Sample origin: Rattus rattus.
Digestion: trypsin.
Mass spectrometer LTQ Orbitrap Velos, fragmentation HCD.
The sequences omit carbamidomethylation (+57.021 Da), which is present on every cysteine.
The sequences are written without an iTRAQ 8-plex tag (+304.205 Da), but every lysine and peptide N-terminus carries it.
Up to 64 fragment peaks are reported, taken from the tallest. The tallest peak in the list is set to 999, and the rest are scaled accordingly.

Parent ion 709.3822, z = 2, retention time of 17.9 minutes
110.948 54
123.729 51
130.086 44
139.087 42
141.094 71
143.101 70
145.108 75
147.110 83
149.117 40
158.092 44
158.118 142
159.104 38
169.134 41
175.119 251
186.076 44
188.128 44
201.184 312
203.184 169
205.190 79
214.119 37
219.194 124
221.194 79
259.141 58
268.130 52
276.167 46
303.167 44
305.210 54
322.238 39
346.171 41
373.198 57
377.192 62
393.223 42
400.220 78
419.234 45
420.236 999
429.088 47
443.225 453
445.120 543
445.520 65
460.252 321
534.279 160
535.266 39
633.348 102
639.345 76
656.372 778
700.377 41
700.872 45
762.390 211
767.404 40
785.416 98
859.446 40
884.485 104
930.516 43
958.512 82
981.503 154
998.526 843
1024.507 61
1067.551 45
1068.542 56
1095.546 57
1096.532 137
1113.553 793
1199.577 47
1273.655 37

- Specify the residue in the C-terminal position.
  Arginine, written R.

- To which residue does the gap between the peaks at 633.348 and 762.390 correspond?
  The peaks are 129.042 apart, matching glutamate (E) with residue mass 129.043.

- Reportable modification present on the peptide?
  Yes. On the peptide: deamidation on N1.

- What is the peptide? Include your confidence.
  #1 N(+0.98)NVEPVPSTR	secure

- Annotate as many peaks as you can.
  175.119	y_1
276.167	y_2
460.252	y_4
656.372	y_6
785.416	y_7
884.485	y_8
998.526	y_9
420.236	b_1
534.279	b_2
633.348	b_3
762.390	b_4
859.446	b_5
958.512	b_6
158.092	y_1-NH3
259.141	y_2-NH3
346.171	y_3-NH3
443.225	y_4-NH3
639.345	y_6-NH3
767.404	y_7-H2O
981.503	y_9-NH3
930.516	a_6
700.377	p-H2O++
700.872	p-NH3++
214.119	int NV
305.210	intact tag

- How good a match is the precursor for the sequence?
  Error in ppm: -1.2 (calculated m/z 709.3831).

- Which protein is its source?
  Villin-1 (Vil1, A6JVU7, Rattus norvegicus), residues 507 to 516.

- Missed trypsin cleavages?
  It has none.